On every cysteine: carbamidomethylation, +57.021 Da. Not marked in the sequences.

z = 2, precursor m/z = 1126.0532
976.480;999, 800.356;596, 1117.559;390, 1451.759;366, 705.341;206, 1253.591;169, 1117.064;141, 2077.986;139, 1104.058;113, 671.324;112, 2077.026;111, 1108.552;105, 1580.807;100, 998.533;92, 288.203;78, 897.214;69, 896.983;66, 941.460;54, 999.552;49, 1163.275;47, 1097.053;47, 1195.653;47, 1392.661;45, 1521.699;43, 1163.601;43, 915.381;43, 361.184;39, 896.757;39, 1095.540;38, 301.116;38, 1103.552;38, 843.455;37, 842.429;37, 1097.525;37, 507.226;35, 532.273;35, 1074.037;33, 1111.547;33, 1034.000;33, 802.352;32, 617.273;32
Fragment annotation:
y17++	976.480
y6	800.356
prec-NH3++	1117.559
b14	1451.759
y11++	705.341
y10	1253.591
prec-H2O++	1117.064
y5	671.324
b19	2077.026
b15	1580.807
b10	998.533
y11-NH3	1392.661
y12-NH3	1521.699
y7	915.381
y3	361.184
b9	842.429
y4-NH3	507.226
y18++	1034.000
Ranked matches:
* AIDAGATLERPIQDEFYGER: 90%
Modified residues: none; Elemental formula: C98H151N27O34; Monoisotopic mass: 2250.0917 Da; Mass error: +0.1 ppm; Matched intensity: 74%; Bond coverage: 9 of 19; From protein: VOC family protein (HNV28_19705, A0A7Y4IK02); Species: Myxococcus xanthus; Measured neutral mass: 2250.092 Da; Order not shown by the fragments: A1-I2, A4-E9, P11-Q13, F16-Y17, G18-E19

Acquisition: Organism(s): Myxococcus xanthus. Cells with biotin 100 µM and cephalexin 35 µg/ml for 4 h; RIPA lysis, streptavidin bead enrichment, on-bead trypsin digest, C18 desalting; nanoLC C18 40 min gradient, Orbitrap Exploris 480, data-dependent acquisition. Recorded for this sample: material: cells; treatment: biotin 100 µM and cephalexin 35 µg/ml; time: 4 h; medium: 1% CTT liquid medium; extract: streptavidin enrichment of biotinylated proteins, on-bead tryptic digest. The peptides result from digestion with trypsin. The instrument was Orbitrap Exploris 480, and the fragmentation method was HCD.